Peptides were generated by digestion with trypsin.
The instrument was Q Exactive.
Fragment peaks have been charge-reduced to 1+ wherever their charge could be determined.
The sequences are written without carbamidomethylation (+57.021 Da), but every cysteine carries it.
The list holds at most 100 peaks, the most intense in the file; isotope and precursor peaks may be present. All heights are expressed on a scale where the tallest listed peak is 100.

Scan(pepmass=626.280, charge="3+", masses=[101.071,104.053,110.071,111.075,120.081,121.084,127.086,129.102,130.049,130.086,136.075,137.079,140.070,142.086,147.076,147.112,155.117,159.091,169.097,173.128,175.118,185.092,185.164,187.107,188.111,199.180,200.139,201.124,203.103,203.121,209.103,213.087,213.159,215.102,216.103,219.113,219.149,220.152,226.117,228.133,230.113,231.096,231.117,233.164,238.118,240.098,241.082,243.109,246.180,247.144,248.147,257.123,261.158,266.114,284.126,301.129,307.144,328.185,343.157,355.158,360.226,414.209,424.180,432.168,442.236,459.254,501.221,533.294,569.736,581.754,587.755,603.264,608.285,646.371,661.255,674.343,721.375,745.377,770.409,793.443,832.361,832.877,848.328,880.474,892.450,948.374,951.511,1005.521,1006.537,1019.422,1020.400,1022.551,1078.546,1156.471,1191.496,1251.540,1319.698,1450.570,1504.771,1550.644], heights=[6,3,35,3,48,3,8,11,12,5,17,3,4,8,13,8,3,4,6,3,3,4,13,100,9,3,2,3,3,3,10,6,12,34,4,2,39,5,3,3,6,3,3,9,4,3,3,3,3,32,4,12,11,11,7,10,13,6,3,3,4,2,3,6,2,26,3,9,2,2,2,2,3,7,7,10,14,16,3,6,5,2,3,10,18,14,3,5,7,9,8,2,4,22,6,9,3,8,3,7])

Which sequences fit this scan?
DVLVMYHATWCGHCK
Posterior probability: 99%

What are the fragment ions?
104.05 is immonium M, 110.07 is immonium H, 111.08 is immonium H isotope, 129.10 is y1-H2O, 130.09 is y1-NH3, 136.08 is immonium Y, 137.08 is immonium Y isotope, 147.11 is y1, 159.09 is immonium W, 187.11 is a2, 188.11 is a2 isotope, 215.10 is b2, 216.10 is b2 isotope, 307.14 is y2, 328.19 is b3, 432.17 is internal MYH, 501.22 is y4, 569.74 is y9-H2O(2+), 661.26 is y5, 948.37 is y7, 1019.42 is y8, 1156.47 is y9, 1450.57 is y11

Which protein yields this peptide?
Protein disulfide-isomerase (DASC09_022380, A0AAV5QJF6, Saccharomycopsis crataegensis), residues 392 to 406.

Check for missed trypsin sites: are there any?
Count: 0.

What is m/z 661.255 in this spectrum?
m/z 661.255, ion y5, the last 5 residues (CGHCK), charge 1+.

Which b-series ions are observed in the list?
b2 and b3.